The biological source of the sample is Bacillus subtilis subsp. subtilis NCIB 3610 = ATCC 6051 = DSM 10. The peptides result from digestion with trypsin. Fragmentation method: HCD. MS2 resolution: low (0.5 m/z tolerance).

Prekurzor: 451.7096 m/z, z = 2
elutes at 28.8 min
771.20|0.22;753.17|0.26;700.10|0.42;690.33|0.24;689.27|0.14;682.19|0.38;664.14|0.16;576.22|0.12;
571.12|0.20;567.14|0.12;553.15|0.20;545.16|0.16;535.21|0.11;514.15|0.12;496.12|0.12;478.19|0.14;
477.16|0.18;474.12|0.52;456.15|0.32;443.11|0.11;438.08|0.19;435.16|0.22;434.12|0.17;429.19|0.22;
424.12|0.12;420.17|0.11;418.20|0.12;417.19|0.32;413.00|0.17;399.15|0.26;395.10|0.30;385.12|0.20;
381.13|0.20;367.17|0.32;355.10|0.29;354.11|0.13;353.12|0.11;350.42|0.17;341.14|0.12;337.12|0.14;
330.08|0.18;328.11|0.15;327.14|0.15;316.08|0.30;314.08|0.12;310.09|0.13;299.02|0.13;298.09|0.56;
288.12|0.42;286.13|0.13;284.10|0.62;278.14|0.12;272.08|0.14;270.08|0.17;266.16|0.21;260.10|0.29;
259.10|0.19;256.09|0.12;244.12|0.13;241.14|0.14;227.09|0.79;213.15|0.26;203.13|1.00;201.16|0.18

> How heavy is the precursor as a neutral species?
Subtract 1.00728 from the m/z and multiply the result by 2: 901.405 Da.

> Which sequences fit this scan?
TGEEGPEAL (99%)

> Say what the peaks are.
203.13: y2+; 474.12: b5+; 288.12: b3+; 700.10: b7+; 682.19: b7-H2O+; 456.15: b5-H2O+; 417.19: b4+; 260.10: a3+; 399.15: b4-H2O+; 771.20: b8+; 429.19: y4+; 553.15: b6-H2O+; 571.12: b6+; 270.08: b3-H2O+; 418.20: b4+ isotope